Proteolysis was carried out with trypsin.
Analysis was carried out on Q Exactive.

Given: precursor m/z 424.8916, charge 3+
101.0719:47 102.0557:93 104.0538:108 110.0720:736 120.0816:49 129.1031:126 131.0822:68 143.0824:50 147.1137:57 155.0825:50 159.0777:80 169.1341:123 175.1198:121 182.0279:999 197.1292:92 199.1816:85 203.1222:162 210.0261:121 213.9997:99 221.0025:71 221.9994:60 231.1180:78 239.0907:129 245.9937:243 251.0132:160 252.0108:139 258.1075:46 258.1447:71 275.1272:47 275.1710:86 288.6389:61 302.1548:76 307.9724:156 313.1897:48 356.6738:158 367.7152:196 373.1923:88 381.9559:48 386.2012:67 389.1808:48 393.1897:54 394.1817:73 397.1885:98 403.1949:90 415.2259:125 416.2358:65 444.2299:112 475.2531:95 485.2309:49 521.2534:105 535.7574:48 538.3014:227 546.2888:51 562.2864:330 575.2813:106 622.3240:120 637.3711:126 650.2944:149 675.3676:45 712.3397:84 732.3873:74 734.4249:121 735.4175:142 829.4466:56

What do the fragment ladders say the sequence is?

The precursor at m/z 424.8916, charge 3+, has a neutral mass of 1271.653 Da.

The y ions, taken from the C-terminus, build up from water plus a proton (19.018):
y1 147.1137: +128.0959 = K
y2 275.1710: +128.0573 = Q
y4 475.2531: +200.0821 = a gap, perhaps A + E
y5 562.2864: +87.0333 = S
y6 675.3676: +113.0812 = L/I
y7 732.3873: +57.0197 = G
y8 829.4466: +97.0593 = P
End of the y ladder to MH+: 443.21 = residues left unassigned

b ions in order from the N-terminus, measured from a proton (1.007):
b2 231.1180: +230.1107 = a gap, perhaps M + V
b3 302.1548: +71.0368 = A
b4 373.1923: +71.0375 = A
b5 444.2299: +71.0376 = A

The steps fix [230.1107]AAAPGLS[200.0821]QK, where a mass stands for residues that they leave open. L stands for leucine or isoleucine, which have the same mass.

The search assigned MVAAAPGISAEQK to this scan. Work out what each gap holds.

Gap 230.1107 -> MV (230.109)
Gap 200.0821 -> AE (200.080)
Whole peptide: calculated 1271.654 Da, measured 1271.653.

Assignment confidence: 99%
What each peak is: 101.0719 (Imm-Q) | 102.0557 (Imm-E) | 104.0538 (Imm-M) | 129.1031 (y1-H2O+) | 147.1137 (y1+) | 203.1222 (a2+) | 231.1180 (b2+) | 258.1447 (y2-NH3+) | 275.1710 (y2+) | 302.1548 (b3+) | 313.1897 (internal-VAAA) | 373.1923 (b4+) | 386.2012 (y3-H2O+) | 415.2259 (y8++) | 416.2358 (a5+) | 444.2299 (b5+) | 475.2531 (y4+) | 562.2864 (y5+) | 675.3676 (y6+) | 732.3873 (y7+) | 829.4466 (y8+)